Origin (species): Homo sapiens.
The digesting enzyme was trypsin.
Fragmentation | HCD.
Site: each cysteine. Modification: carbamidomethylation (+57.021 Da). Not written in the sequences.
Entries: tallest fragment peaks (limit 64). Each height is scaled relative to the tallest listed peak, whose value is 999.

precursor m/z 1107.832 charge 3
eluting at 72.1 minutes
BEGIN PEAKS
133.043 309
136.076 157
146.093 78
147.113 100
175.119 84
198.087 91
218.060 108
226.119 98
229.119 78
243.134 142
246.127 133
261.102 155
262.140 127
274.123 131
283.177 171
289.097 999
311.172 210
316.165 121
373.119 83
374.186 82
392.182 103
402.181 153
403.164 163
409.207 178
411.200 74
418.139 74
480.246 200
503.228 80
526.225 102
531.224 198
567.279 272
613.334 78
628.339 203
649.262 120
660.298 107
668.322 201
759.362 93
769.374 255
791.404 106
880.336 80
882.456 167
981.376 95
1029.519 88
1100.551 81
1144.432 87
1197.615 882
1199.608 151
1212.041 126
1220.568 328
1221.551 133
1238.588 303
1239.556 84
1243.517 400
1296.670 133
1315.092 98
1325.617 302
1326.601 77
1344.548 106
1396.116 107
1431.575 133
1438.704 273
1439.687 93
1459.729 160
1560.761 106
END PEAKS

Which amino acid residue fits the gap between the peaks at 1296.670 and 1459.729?
Gap 163.059: tyrosine (Y), residue mass 163.063.

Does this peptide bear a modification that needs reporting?
Yes, specifically deamidation on N29.

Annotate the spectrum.
ion	m/z
y1	147.113
y2	262.140
y3	409.207
y4	480.246
y5	567.279
y6	668.322
y7	769.374
y8	882.456
y9	1029.519
y10	1100.551
y11	1197.615
y12	1296.670
y13	1459.729
y22^2	1220.568
b3	289.097
b4	402.181
b5	531.224
y3-NH3	392.182
y22-NH3^2	1212.041
a3	261.102
a4	374.186
a5	503.228
internal GC	218.060
internal PQ	226.119
internal LE	243.134
internal CL-CO	246.127
internal CL	274.123
internal PAF	316.165
internal CLE	403.164
internal PQGQ	411.200
internal PQGQD	526.225
Imm-C(cam)	133.043
Imm-Y	136.076

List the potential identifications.
1. AGCLEYSTPQGQDCGHTYVPAFITTSAFN(+0.98)K [very high, 99%]

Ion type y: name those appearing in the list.
y1, y2, y3, y4, y5, y6, y7, y8, y9, y10, y11, y12, y13 and y22.